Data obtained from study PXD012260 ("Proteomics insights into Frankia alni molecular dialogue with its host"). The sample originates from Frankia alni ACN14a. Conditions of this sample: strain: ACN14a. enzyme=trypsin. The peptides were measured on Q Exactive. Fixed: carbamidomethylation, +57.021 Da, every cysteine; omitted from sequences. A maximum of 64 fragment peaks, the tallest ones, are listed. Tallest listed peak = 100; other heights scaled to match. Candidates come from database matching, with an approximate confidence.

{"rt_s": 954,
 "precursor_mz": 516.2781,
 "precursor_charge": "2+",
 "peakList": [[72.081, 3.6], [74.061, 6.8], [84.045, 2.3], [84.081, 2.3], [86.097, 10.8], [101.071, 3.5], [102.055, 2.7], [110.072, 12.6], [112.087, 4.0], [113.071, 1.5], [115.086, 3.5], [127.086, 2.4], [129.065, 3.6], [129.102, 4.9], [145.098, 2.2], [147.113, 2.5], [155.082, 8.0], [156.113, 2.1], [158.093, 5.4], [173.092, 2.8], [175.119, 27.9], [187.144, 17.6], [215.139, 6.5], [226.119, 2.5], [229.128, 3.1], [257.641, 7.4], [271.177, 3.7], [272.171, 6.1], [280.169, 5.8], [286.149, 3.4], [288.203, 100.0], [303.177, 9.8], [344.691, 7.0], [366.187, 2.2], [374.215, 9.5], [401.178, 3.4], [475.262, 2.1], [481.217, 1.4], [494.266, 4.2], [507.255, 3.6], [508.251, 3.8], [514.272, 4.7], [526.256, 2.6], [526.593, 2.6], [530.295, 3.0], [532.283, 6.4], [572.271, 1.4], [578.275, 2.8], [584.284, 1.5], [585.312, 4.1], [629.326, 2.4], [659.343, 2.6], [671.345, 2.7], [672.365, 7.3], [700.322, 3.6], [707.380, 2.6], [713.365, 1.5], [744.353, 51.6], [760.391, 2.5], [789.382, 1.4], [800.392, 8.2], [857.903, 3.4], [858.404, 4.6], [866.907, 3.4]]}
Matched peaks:
m/z 175.12: y(1)
m/z 288.20: y(2)
m/z 280.17: y(4)++
m/z 344.69: y(5)++
m/z 215.14: b(2)
m/z 629.33: b(5)
m/z 744.35: b(6)
m/z 158.09: y(1)-NH3
m/z 271.18: y(2)-NH3
m/z 671.35: y(5)-NH3
m/z 800.39: y(6)-NH3
m/z 74.06: a(1)
m/z 187.14: a(2)
m/z 286.15: ER internal
m/z 401.18: ERD internal
m/z 84.05: imm E-H2O
m/z 86.10: imm L/I
m/z 102.06: imm E
m/z 112.09: imm R-NH3
Assignment: TLEERDIR, very high
Mods: none
Elemental formula: C42H74N14O16
Share of listed intensity explained: 61%
Bonds covered: 6 of 7
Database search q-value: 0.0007
From protein: Glutamine synthetase 2 (Glutamate--ammonia ligase 2) (glnA1, Q0RFE0)
Protein positions: 36-43
Organism: Frankia alni
Observed mass: 1030.542 Da
Order taken from the database: T1-L2